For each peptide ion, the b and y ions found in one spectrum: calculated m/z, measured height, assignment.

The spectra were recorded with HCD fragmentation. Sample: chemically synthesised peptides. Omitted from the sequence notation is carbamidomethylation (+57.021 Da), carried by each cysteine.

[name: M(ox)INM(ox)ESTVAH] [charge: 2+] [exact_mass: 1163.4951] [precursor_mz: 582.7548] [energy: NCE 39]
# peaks
(156.077,999) = y1 / (227.114,511) = y2 / (261.127,151) = b2 / (322.156,6) = y6++ / (326.182,114) = y3 / (375.170,91) = b3 / (395.674,10) = y7++ / (427.230,88) = y4 /
(509.237,7) = y9++ / (514.262,132) = y5 / (522.205,17) = b4 / (643.305,68) = y6 / (651.248,13) = b5 / (790.340,35) = y7 / (904.383,52) = y8
END

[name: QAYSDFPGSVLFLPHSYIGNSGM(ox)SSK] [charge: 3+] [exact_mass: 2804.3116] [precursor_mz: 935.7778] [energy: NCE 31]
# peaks
(147.113,77) = y1 / (200.103,705) = b2 / (234.145,83) = y2 / (321.177,123) = y3 / (363.166,562) = b3 / (450.198,69) = b4 / (525.234,72) = y5 / (565.225,110) = b5 /
(612.266,83) = y6 / (642.288,127) = y12++ / (690.814,476) = y13++ / (712.294,89) = b6 / (726.309,65) = y7 / (747.356,86) = y14++ / (783.330,306) = y8 / (820.891,88) = y15++ /
(877.433,135) = y16++ / (896.414,176) = y9 / (926.967,86) = y17++ / (970.483,66) = y18++ / (998.993,101) = y19++ / (1040.512,34) = b19++ / (1047.520,872) = y20++ / (1059.478,123) = y10 /
(1121.054,189) = y21++ / (1146.510,288) = y11 / (1178.568,60) = y22++ / (1222.084,121) = y23++ / (1283.568,97) = y12 / (1303.615,100) = y24++ / (1380.621,999) = y13 / (1493.705,125) = y14 /
(1640.774,78) = y15 / (1753.858,40) = y16
END

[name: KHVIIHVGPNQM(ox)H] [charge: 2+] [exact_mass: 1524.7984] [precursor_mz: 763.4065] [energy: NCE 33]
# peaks
(156.077,999) = y1 / (266.161,191) = b2 / (303.112,129) = y2 / (365.230,312) = b3 / (478.314,239) = b4 / (591.398,228) = b5 / (699.288,425) = y6 / (728.457,176) = b6 /
(798.356,204) = y7 / (827.525,213) = b7 / (935.415,215) = y8 / (1048.499,127) = y9 / (1161.583,173) = y10
END

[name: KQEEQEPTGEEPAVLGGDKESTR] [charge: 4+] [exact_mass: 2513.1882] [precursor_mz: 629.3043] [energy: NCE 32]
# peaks
(175.119,47) = y1 / (182.103,6) = y3++ / (257.161,85) = b2 / (276.167,16) = y2 / (310.672,31) = y5++ / (322.156,68) = b5++ / (363.199,92) = y3 / (386.203,115) = b3 /
(386.677,57) = b6++ / (396.696,31) = y7++ / (410.554,282) = y12+++ / (425.207,166) = y8++ / (435.204,17) = b7++ / (481.749,248) = y9++ / (485.727,26) = b8++ / (492.241,72) = y4 /
(515.246,137) = b4 / (531.283,155) = y10++ / (549.272,7) = y16+++ / (566.801,123) = y11++ / (578.759,9) = b10++ / (581.623,348) = y17+++ / (615.328,999) = y12++ / (620.336,101) = y5 /
(643.305,194) = b5 / (679.849,132) = y13++ / (727.326,14) = b13++ / (735.363,39) = y6 / (744.370,77) = y14++ / (772.347,371) = b6 / (772.881,249) = y15++ / (792.385,65) = y7 /
(823.405,153) = y16++ / (833.402,3) = b15++ / (849.406,322) = y8 / (869.400,4) = b7 / (871.931,177) = y17++ / (936.453,5) = y18++ / (962.490,231) = y9 / (970.448,23) = b8 /
(1027.469,18) = b9 / (1061.559,50) = y10 / (1132.596,26) = y11 / (1156.512,14) = b10 / (1229.648,110) = y12 / (1285.554,8) = b11 / (1358.691,7) = y13 / (1544.755,2) = y15
END

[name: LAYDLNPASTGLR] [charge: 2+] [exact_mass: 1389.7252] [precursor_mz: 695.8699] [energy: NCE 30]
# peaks
(175.119,102) = y1 / (185.128,183) = b2 / (288.203,18) = y2 / (345.224,30) = y3 / (348.192,40) = b3 / (351.201,53) = y7++ / (446.272,30) = y4 / (463.219,182) = b4 /
(533.304,88) = y5 / (576.303,47) = b5 / (604.341,73) = y6 / (639.328,23) = y12++ / (690.346,82) = b6 / (701.394,999) = y7 / (815.437,452) = y8 / (928.521,150) = y9 /
(1043.548,165) = y10 / (1206.611,119) = y11 / (1277.648,52) = y12
END

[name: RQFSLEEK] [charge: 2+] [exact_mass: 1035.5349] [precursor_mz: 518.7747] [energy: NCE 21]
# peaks
(147.113,9) = y1 / (276.155,29) = y2 / (285.167,1) = b2 / (381.201,1) = b6++ / (405.198,1) = y3 / (432.235,1) = b3 / (518.282,21) = y4 / (519.267,999) = b4 /
(605.314,1) = y5 / (632.352,4) = b5 / (761.394,34) = b6 / (880.441,1) = y7 / (890.437,13) = b7
END